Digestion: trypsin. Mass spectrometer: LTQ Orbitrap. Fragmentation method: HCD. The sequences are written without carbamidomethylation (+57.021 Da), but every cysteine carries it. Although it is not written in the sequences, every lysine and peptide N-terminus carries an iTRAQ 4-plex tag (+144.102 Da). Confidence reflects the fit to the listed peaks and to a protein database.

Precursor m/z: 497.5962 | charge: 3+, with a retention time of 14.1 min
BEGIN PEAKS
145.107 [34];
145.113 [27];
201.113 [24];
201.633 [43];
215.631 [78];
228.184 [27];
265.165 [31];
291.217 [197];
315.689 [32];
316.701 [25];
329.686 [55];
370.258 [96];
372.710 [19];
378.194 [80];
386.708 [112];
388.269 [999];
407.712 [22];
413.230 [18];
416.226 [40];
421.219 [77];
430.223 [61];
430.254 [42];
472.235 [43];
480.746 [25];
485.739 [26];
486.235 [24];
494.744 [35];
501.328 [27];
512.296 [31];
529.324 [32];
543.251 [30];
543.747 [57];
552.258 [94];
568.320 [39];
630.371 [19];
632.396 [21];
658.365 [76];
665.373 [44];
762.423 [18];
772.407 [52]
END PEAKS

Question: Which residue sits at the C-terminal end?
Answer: K, that is, lysine.

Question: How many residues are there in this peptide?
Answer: Number of residues: 10.

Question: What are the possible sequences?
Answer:
1. REVENSEDPK (confident, 99%)

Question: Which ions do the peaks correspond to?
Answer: 215.63 b2 2+ | 265.17 b3 2+ | 291.22 y1 | 329.69 b4 2+ | 370.26 y2-H2O | 378.19 b5-NH3 2+ | 386.71 b5 2+ | 388.27 y2 | 413.23 b2-NH3 | 421.22 b6-H2O 2+ | 430.22 b6 2+ | 430.25 b2 | 485.74 b7-H2O 2+ | 486.24 b7-NH3 2+ | 494.74 b7 2+ | 501.33 a3 | 512.30 b3-NH3 | 529.32 b3 | 543.25 b8-H2O 2+ | 543.75 b8-NH3 2+ | 552.26 b8 2+ | 630.37 a4 | 658.37 b4 | 772.41 b5